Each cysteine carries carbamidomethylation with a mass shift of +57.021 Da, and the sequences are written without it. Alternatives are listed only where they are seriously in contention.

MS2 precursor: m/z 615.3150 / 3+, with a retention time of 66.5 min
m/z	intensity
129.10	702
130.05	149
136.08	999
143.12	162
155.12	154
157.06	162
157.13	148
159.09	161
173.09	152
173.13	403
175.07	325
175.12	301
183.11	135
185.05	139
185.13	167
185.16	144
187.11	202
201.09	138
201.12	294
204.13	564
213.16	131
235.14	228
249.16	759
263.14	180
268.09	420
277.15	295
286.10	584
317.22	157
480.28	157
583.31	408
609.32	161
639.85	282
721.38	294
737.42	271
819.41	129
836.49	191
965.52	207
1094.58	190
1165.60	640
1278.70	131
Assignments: no ion series assigned
Peptide candidates: none found
Measured neutral mass: 1842.923 Da

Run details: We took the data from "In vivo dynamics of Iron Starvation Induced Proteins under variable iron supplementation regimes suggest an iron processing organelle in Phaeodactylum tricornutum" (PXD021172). Sampled organism(s): Phaeodactylum tricornutum. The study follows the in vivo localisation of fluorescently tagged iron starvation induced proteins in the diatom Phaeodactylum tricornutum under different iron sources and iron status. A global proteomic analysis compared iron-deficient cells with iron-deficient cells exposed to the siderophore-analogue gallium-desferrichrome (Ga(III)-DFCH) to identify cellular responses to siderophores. The sample: material: cells. Cleavage enzyme: trypsin. MS/MS acquired on Q Exactive Plus.